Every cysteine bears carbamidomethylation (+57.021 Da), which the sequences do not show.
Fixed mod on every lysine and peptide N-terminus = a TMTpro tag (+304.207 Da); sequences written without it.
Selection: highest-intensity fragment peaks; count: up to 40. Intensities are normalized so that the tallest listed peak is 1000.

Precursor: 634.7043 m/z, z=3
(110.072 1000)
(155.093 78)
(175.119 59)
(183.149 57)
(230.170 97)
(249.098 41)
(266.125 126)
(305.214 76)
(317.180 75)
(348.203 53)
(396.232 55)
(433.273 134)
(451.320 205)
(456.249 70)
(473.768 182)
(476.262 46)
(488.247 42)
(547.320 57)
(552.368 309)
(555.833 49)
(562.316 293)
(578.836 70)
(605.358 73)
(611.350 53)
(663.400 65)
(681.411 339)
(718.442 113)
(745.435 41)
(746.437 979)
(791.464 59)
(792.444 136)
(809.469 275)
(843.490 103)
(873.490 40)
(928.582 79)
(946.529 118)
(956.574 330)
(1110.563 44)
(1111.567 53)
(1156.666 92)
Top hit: QEALPLHQETK - 0.99
PTMs: only the fixed ones; Monoisotopic mass: 1901.0868 Da; Mass error: +2.3 ppm; Cleavages seen: 9 of 10; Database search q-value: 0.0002; Source protein: Kinectin (KTN1, Q86UP2)
Explained peaks: 110.072: immonium H | 266.125: internal HQ | 305.214: cleaved tag | 348.203: internal PLH | 396.232: y4-H2O²⁺ | 433.273: b1 | 451.320: y1 | 473.768: y5²⁺ | 476.262: internal PLHQ | 547.320: b7²⁺ | 552.368: y2 | 562.316: b2 | 578.836: y7²⁺ | 605.358: a3 | 611.350: b8²⁺ | 663.400: y3-H2O | 681.411: y3 | 718.442: a4 | 746.437: b4 | 791.464: y4-H2O | 792.444: y4-NH3 | 809.469: y4 | 843.490: b5 | 928.582: a6 | 946.529: y5 | 956.574: b6 | 1156.666: y7

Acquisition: Recorded for this sample: organism: Homo sapiens; influenza A virus; strain: A549; material: cells; fraction: F13. Protease: trypsin. Ion dissociation was performed by HCD.